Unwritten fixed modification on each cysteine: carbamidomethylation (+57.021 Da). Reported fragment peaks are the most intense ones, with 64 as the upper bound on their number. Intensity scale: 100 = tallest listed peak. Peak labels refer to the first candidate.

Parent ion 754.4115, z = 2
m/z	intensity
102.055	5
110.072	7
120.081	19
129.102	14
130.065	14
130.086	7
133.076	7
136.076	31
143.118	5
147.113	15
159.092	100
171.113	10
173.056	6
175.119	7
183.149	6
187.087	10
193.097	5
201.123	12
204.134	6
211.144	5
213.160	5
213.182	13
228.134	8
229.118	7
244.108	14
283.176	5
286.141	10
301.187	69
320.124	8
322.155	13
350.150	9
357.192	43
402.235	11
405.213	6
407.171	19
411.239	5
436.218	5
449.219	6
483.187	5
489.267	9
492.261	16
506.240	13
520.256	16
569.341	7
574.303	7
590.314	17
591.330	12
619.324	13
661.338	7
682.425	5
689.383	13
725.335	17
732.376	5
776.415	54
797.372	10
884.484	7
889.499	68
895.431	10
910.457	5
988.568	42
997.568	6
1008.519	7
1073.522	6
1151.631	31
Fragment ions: 147.113 -> y1, 204.134 -> y2, 301.187 -> y3, 402.235 -> y4, 489.267 -> y5, 590.314 -> y6, 689.383 -> y7, 776.415 -> y8, 889.499 -> y9, 988.568 -> y10, 1151.631 -> y11, 171.113 -> b2, 357.192 -> b3, 520.256 -> b4, 619.324 -> b5, 129.102 -> y1-H2O, 130.086 -> y1-NH3, 283.176 -> y3-H2O, 143.118 -> a2, 492.261 -> a4, 591.330 -> a5, 201.123 -> int. IS, 213.160 -> int. VI, 244.108 -> int. GW, 286.141 -> int. STP, 322.155 -> int. WY-CO, 350.150 -> int. WY, 407.171 -> int. GWY, 449.219 -> int. WYV, 506.240 -> int. GWYV, 136.076 -> Y immonium, 159.092 -> W immonium
Proposed peptide: LGWYVISVTSTPGK
Est. probability: 0.99
Lower-ranked matches: nothing close
Modifications: none | Chemical formula: C71H110N16O20 | Source protein: Stromal processing peptidase, chloroplastic (LOC107818630, A0A1S4CGA9) | Residues: 1094-1107 | Order not shown by the fragments: L1-G2

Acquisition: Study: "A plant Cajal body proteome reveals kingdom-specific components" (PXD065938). Species: Nicotiana benthamiana. The sample: material: leaf; extract: streptavidin-enriched biotinylated proteins; treatment: biotin labelling; method: Q Exactive HF, top7; pooled peak list. Protease used: trypsin. The software merged each recognised isotope cluster into one peak at charge 1.